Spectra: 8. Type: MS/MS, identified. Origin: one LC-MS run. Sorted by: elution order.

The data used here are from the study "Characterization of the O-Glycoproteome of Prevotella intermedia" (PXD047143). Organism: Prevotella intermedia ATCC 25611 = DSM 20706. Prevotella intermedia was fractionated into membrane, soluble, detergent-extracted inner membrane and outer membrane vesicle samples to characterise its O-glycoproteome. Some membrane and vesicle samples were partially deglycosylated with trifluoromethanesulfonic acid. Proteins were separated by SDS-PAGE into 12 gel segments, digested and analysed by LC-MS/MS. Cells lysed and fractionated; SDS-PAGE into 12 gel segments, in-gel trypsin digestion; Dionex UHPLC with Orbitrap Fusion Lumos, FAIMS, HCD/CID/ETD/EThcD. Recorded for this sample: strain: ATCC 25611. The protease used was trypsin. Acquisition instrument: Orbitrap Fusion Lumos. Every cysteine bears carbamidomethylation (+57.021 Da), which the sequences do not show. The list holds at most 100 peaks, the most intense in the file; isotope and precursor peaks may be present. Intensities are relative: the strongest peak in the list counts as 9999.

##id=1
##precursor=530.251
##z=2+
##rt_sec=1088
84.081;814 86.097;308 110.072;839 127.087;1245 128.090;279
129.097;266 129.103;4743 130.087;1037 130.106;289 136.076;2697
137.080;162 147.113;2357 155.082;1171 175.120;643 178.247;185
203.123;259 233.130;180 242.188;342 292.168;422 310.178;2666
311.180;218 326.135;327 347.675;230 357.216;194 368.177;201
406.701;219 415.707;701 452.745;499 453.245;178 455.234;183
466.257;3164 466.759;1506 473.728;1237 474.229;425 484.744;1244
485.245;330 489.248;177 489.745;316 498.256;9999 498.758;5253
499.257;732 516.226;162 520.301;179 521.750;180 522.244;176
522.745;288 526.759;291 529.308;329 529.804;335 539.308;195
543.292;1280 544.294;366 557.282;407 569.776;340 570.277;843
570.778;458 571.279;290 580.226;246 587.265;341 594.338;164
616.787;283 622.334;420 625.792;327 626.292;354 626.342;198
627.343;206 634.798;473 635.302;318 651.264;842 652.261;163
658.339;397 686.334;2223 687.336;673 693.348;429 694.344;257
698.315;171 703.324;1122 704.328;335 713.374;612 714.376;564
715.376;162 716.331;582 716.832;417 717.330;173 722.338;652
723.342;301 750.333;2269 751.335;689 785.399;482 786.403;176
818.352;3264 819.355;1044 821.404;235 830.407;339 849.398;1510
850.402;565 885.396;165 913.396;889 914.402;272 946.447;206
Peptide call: M[+15.9949]RM[+15.9949]EAVYK
Confidence: very high, 99%
Residues the ladder does not order: M1-E4
Explained peaks: 498.256 prec-64(2+), 498.758 prec-64(2+) iso1, 129.103 y1-18, 136.076 imm(Y), 310.178 y2, 147.113 y1, 750.333 b6, 686.334 b6-64, 849.398 b7-64, 130.087 y1-17, 913.396 b7, 651.264 b5, 84.081 imm(K-17), 499.257 prec-64(2+) iso2, 751.335 b6 iso1, 687.336 b6-64 iso1, 722.338 a6, 850.402 b7-64 iso1, 292.168 y2-18, 587.265 b5-64, 326.135 b5(2+), 723.342 a6 iso1, 130.106 y1-18 iso1, 914.402 b7 iso1, 580.226 b4, 311.180 y2 iso1, 885.396 a7, 652.261 b5 iso1, 516.226 b4-64, 137.080 imm(Y) iso1
Probably mixed in: LKDCPSSPR, charge 2, m/z 530.27; its peaks: 175.120 y1, 242.188 b2, 357.216 b3, 543.292 y5, 703.324 y6, 818.352 y7, 946.447 y8

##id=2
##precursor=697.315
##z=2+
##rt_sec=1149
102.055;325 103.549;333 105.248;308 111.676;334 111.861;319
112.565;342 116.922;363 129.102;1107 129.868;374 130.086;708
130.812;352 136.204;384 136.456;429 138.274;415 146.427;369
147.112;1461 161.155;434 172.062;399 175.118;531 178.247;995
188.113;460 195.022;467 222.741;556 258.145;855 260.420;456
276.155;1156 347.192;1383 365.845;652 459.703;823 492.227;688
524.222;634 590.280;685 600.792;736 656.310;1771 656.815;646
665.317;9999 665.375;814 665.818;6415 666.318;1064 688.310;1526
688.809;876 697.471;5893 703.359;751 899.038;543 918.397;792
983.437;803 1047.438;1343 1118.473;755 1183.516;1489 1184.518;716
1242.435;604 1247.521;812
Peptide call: EEREM[+15.9949]LNEAEK
Confidence: very high, 99%
Residues the ladder does not order: E1-M5
Explained peaks: 665.317 prec-64(2+), 665.818 prec-64(2+) iso1, 688.310 prec-18(2+), 1183.516 b10-64, 147.112 y1, 347.192 y3, 1047.438 b8, 276.155 y2, 129.102 y1-18, 666.318 prec-64(2+) iso2, 688.809 prec-18(2+) iso1, 258.145 y2-18, 459.703 b7(2+), 1247.521 b10, 983.437 b8-64, 918.397 b7, 1118.473 b9, 703.359 y6, 1184.518 b10-64 iso1, 130.086 y1-17, 590.280 y5, 524.222 b8(2+), 102.055 a1

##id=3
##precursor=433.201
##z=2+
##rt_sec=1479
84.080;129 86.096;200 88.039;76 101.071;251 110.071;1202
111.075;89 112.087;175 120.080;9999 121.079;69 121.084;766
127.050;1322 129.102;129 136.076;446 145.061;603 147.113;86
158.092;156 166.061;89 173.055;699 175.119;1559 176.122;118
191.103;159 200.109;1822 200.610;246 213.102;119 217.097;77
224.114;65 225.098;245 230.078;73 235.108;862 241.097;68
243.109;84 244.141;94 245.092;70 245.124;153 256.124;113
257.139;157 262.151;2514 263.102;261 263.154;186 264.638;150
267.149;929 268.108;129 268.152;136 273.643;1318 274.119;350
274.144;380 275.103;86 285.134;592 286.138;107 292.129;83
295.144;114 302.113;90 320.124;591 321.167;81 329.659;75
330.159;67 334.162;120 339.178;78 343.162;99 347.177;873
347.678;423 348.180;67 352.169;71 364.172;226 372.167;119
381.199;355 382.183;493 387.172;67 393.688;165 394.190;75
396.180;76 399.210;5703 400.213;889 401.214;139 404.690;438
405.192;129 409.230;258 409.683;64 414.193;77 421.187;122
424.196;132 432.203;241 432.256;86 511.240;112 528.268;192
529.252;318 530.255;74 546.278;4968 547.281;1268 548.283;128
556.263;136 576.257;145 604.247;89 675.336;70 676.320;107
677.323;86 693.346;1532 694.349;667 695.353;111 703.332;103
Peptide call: GDFFHSR
Confidence: very high, 99%
Residues the ladder does not order: none
Explained peaks: 120.080 imm(F), 399.210 y3, 546.278 y4, 262.151 y2, 175.119 y1, 693.346 y5, 273.643 y4(2+), 547.281 y4 iso1, 110.071 imm(H), 267.149 FF-28 internal, 400.213 y3 iso1, 347.177 y5(2+), 235.108 DF-28 internal, 121.084 imm(F) iso1, 173.055 b2, 694.349 y5 iso1, 145.061 a2, 285.134 FH internal, 320.124 b3, 382.183 y3-17, 404.690 y6(2+), 347.678 y5(2+) iso1, 274.144 y4(2+) iso1, 381.199 y3-18, 529.252 y4-17, 263.102 DF internal, 225.098 HS internal, 432.203 FFH internal, 528.268 y4-18, 263.154 y2 iso1, 112.087 imm(R-17), 257.139 FH-28 internal, 158.092 y1-17, 245.124 y2-17, 264.638 y4-18(2+), 576.257 a5, 401.214 y3 iso2, 268.152 FF-28 internal iso1, 424.196 prec-18(2+), 405.192 y6(2+) iso1, 548.283 y4 iso2, 372.167 FHS internal, 176.122 y1 iso1, 295.144 FF internal, 695.353 y5 iso2, 286.138 FH internal iso1, 676.320 y5-17, 244.141 y2-18, 302.113 b3-18, 111.075 imm(H) iso1, 604.247 b5, 677.323 y5-17 iso1, 292.129 a3, 88.039 imm(D), 396.180 y6-17(2+), 530.255 y4-17 iso1, 675.336 y5-18, 348.180 y5(2+) iso2

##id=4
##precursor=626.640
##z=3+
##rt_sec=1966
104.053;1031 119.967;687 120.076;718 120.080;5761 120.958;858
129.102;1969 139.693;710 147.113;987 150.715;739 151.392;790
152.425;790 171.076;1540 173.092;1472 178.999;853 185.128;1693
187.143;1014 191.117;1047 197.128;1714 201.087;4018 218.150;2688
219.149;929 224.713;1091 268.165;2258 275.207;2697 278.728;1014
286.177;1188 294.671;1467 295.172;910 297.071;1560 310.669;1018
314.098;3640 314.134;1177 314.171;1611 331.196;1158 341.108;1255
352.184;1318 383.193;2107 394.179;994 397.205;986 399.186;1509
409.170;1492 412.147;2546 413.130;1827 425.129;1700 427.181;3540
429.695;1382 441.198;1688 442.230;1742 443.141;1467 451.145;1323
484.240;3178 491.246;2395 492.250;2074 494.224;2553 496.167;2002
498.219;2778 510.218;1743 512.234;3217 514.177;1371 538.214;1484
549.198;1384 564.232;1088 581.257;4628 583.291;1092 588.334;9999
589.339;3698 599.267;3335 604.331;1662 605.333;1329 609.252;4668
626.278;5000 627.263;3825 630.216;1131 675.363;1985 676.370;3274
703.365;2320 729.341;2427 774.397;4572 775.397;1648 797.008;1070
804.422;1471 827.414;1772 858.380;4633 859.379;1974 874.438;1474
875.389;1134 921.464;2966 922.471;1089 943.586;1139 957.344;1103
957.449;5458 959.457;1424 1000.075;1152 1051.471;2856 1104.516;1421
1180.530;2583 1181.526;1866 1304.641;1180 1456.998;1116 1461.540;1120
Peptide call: MPTHYVEVFADPTDKK
Confidence: very high, 99%
Residues the ladder does not order: M1-V6, P12-D14
Explained peaks: 588.334 y5, 120.080 imm(F), 957.449 b8, 858.380 b7, 774.397 y7, 589.339 y5 iso1, 921.464 y8, 275.207 y2, 729.341 b6, 491.246 YVEV internal, 703.365 y6, 859.379 b7 iso1, 129.102 y1-18, 442.230 PTDK internal, 775.397 y7 iso1, 294.671 y5(2+), 1104.516 b9, 429.695 b7(2+), 352.184 y6(2+), 314.134 DPT internal, 922.471 y8 iso1, 104.053 imm(M), 147.113 y1, 295.172 y5(2+) iso1

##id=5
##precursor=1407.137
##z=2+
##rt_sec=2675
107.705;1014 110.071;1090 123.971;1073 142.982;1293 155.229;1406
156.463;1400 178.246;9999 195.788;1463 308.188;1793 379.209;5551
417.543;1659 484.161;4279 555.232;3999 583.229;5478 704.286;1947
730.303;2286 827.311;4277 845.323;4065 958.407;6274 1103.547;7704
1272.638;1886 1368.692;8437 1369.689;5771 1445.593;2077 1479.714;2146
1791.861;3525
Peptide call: ECGHVFDLPDM[+15.9949]QPPAPQSPSIDGFR
Confidence: high, 90%
Residues the ladder does not order: E1-H4, P9-Q12, P13-A15, P16-D22, G23-R25
Explained peaks: 1368.692 y13, 1103.547 y10, 958.407 b8, 1369.689 y13 iso1, 379.209 y3, 583.229 b5, 484.161 b4, 827.311 b7-18, 845.323 b7, 555.232 a5, 1791.861 y17-64, 730.303 b6, 1479.714 y14-17, 1445.593 b12, 110.071 imm(H)

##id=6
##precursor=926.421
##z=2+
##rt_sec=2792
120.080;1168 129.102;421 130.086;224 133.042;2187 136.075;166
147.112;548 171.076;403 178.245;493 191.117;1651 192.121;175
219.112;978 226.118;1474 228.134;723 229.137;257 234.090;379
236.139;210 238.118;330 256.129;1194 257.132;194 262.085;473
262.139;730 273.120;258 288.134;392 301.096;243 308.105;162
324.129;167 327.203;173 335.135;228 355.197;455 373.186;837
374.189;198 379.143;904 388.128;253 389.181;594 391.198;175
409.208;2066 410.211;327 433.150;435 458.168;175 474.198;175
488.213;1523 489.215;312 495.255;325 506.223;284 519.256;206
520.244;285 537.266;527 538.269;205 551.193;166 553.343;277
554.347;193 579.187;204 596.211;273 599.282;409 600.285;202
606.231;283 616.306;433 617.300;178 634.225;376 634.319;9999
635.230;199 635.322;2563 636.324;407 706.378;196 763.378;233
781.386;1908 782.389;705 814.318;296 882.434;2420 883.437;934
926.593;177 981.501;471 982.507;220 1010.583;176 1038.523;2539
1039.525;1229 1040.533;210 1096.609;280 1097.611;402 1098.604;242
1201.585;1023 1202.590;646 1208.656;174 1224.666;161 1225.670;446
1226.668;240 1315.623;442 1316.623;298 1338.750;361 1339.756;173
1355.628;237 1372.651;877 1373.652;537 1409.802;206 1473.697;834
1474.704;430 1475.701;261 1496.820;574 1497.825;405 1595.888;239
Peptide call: AFCTGNYGVTFPQFDK
Confidence: very high, 99%
Residues the ladder does not order: A1-F2
Explained peaks: 634.319 y5, 635.322 y5 iso1, 1038.523 y9, 882.434 y7, 133.042 imm(C(cam)), 409.208 y3, 781.386 y6, 191.117 a2, 488.213 PQFD internal, 226.118 PQ internal, 1039.525 y9 iso1, 120.080 imm(F), 1201.585 y10, 219.112 b2, 883.437 y7 iso1, 379.143 b3, 1372.651 y12, 373.186 FPQ internal, 1473.697 y13, 262.139 y2, 782.389 y6 iso1, 1202.590 y10 iso1, 147.112 y1, 1373.652 y12 iso1, 537.266 y4, 262.085 CT internal, 981.501 y8, 1315.623 y11, 433.150 CTGN internal, 616.306 y5-18, 1474.704 y13 iso1, 129.102 y1-18, 636.324 y5 iso2, 234.090 CT-28 internal, 634.225 b6-17, 410.211 y3 iso1, 489.215 PQFD internal iso1, 1316.623 y11 iso1, 814.318 b7, 520.244 y4-17, 1475.701 y13 iso2, 273.120 TGN internal, 1355.628 y12-17, 763.378 y6-18, 335.135 GNY internal, 130.086 y1-17, 982.507 y8 iso1, 1040.533 y9 iso2, 519.256 y4-18, 538.269 y4 iso1, 635.230 b6-17 iso1, 374.189 FPQ internal iso1, 192.121 a2 iso1, 391.198 y3-18, 136.075 imm(Y), 308.105 FC internal

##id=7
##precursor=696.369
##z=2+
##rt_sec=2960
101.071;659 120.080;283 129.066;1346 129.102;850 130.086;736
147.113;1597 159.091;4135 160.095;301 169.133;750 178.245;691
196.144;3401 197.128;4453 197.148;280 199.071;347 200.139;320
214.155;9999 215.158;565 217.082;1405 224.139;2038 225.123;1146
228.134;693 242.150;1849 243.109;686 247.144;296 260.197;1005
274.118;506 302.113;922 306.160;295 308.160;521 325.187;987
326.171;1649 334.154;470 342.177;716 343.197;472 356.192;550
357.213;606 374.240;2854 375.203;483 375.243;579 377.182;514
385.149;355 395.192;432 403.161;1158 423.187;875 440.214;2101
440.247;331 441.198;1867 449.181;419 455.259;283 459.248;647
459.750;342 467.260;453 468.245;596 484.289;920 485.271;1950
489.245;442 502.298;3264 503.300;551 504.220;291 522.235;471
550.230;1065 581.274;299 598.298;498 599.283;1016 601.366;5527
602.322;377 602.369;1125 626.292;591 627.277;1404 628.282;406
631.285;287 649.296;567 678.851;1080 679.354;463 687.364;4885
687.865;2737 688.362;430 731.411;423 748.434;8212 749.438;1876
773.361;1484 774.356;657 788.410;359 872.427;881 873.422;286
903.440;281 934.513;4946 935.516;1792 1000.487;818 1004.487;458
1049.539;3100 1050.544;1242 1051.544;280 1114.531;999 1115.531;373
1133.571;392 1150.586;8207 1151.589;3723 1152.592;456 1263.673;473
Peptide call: QITDWFVQNLK
Confidence: very high, 99%
Residues the ladder does not order: none
Explained peaks: 214.155 a2, 748.434 y6, 1150.586 y9, 601.366 y5, 934.513 y7, 687.364 prec-18(2+), 159.091 imm(W), 1151.589 y9 iso1, 502.298 y4, 1049.539 y8, 374.240 y3, 687.865 prec-18(2+) iso1, 440.214 b4-18, 224.139 b2-18, 485.271 y4-17, 749.438 y6 iso1, 441.198 b4-17, 242.150 b2, 935.516 y7 iso1, 326.171 b3-17, 147.113 y1, 773.361 b6-18, 217.082 TD internal, 627.277 b5-17, 1050.544 y8 iso1, 403.161 TDW internal, 225.123 b2-17, 602.369 y5 iso1, 550.230 TDWF internal, 260.197 y2, 1114.531 b9-18, 325.187 b3-18, 302.113 DW internal, 484.289 y4-18, 872.427 b7-18, 129.102 y1-18, 1000.487 b8-18, 130.086 y1-17, 342.177 VQN internal, 228.134 VQ internal, 243.109 QN internal, 101.071 a1, 459.248 y7-17(2+), 357.213 y3-17, 626.292 b5-18, 375.243 y3 iso1, 215.158 a2 iso1, 503.300 y4 iso1, 356.192 QNL internal, 274.118 DW-28 internal, 375.203 FVQ internal, 1263.673 y10, 343.197 b3, 334.154 WF internal, 1152.592 y9 iso2, 489.245 FVQN internal, 688.362 prec-18(2+) iso2, 731.411 y6-17, 449.181 DWF internal, 628.282 b5-17 iso1, 1133.571 y9-17, 1115.531 b9-18 iso1, 385.149 TDW-18 internal, 199.071 TD-18 internal, 459.750 y7-17(2+) iso1, 200.139 VQ-28 internal, 160.095 imm(W) iso1, 247.144 FV internal, 306.160 WF-28 internal, 455.259 VQNL internal, 120.080 imm(F), 1051.544 y8 iso2

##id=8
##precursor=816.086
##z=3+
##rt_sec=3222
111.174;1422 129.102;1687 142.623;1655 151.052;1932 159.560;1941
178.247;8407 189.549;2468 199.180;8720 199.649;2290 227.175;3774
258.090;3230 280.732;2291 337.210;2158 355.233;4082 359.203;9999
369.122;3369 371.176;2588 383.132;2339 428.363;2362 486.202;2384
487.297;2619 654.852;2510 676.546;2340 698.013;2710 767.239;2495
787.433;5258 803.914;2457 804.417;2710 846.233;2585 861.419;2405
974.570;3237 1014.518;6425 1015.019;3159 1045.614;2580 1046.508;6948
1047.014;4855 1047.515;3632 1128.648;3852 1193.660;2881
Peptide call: LLQPCIDGDEIM[+15.9949]ALFNLKPSR
Confidence: high, 90%
Residues the ladder does not order: P4-D7, G8-M12, L14-L17, P19-R21
Explained peaks: 359.203 y3, 199.180 a2, 1046.508 y18(2+), 1014.518 y18-64(2+), 1047.014 y18(2+) iso1, 355.233 b3, 1128.648 y10-64, 227.175 b2, 1047.515 y18(2+) iso2, 974.570 y8, 1015.019 y18-64(2+) iso1, 698.013 y18(3+), 804.417 y14(2+) iso1, 487.297 y4, 371.176 PCI internal, 1045.614 y9, 803.914 y14(2+), 486.202 PCID internal